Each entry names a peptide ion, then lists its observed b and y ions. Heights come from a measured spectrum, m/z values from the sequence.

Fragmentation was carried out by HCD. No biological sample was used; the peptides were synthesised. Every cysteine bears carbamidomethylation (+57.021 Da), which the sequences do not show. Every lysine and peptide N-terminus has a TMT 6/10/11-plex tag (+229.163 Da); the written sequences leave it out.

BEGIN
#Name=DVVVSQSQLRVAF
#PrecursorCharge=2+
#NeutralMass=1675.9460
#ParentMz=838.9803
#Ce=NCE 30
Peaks
345.197 / 10000 = b1, 444.266 / 5000 = b2, 543.334 / 7500 = b3, 642.402 / 5000 = b4, 671.388 / 5000 = b10++, 756.441 / 10000 = b12++, 1035.558 / 2500 = y9, 1134.627 / 5000 = y10,
1233.695 / 2500 = y11, 1332.763 / 2500 = y12
END

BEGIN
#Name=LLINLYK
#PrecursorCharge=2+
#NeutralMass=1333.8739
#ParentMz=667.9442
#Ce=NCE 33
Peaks
343.254 / 10000 = b1, 376.276 / 5000 = y1, 456.338 / 9902 = b2, 539.339 / 5000 = y2, 569.422 / 5698 = b3, 652.423 / 2700 = y3, 683.465 / 3701 = b4, 766.466 / 6602 = y4,
796.549 / 2900 = b5, 879.550 / 3799 = y5, 959.613 / 1100 = b6, 992.634 / 3799 = y6
END

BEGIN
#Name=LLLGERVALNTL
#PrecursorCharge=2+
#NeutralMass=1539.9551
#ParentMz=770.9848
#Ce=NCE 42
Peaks
132.102 / 600 = y1, 233.150 / 1500 = y2, 343.254 / 10000 = b1, 347.193 / 200 = y3, 505.832 / 500 = b7++, 541.350 / 1500 = b8++, 569.422 / 5098 = b3, 597.892 / 700 = b9++,
599.861 / 200 = y11++, 626.444 / 2300 = b4, 654.914 / 1700 = b10++, 705.438 / 600 = b11++, 755.486 / 2300 = b5, 786.483 / 1899 = y7, 911.588 / 200 = b6, 972.547 / 2900 = y9,
1010.656 / 300 = b7, 1081.693 / 300 = b8, 1085.631 / 2900 = y10, 1198.715 / 3501 = y11, 1308.820 / 200 = b10
END